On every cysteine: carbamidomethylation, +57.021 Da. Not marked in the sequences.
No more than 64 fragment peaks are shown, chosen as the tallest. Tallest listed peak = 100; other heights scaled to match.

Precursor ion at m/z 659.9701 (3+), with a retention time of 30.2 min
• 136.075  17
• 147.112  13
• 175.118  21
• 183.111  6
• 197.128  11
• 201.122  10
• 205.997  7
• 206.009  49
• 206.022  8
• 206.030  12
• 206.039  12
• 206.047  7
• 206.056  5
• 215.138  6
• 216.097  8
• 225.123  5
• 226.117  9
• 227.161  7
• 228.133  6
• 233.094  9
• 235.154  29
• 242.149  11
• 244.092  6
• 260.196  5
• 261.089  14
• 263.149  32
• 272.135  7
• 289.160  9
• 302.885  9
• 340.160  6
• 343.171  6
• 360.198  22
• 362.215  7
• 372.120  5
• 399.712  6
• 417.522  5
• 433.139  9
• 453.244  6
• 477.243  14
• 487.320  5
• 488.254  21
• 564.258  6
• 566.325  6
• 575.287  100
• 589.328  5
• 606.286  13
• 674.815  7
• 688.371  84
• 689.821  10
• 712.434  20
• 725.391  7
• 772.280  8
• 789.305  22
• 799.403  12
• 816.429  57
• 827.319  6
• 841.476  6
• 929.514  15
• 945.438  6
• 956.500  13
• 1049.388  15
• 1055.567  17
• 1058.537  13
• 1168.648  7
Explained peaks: 175.118 is y1; 289.160 is y2; 360.198 is y3; 488.254 is y4; 575.287 is y5; 688.371 is y6; 816.429 is y7; 929.514 is y8; 261.089 is b2; 433.139 is b4; 789.305 is b7; 1049.388 is b9; 272.135 is y2-NH3; 343.171 is y3-NH3; 799.403 is y7-NH3; 399.712 is y7-H2O 2+; 772.280 is b7-NH3; 233.094 is a2; 183.111 is LS-H2O internal; 201.122 is LS internal; 216.097 is SQ internal; 228.133 is LN internal; 242.149 is IQ internal; 244.092 is NE internal
Peptide call: MEGDLNEMEIQLSQANR (secure, 99%)
PTMs: none
Mass error: -2.4 ppm
Cleavages seen: 11 of 16
Measured neutral mass: 1976.888 Da
Order not shown by the fragments: M1-E2, G3-D4, L5-E7, M8-E9

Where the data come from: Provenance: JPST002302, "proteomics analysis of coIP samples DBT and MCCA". The sample was prepared from Mus musculus. Recorded for this sample: genotype: wild type; treatment: anti-DBT antibody pull-down. The sample was digested using trypsin. Fragmentation by HCD; spectra measured on Q Exactive.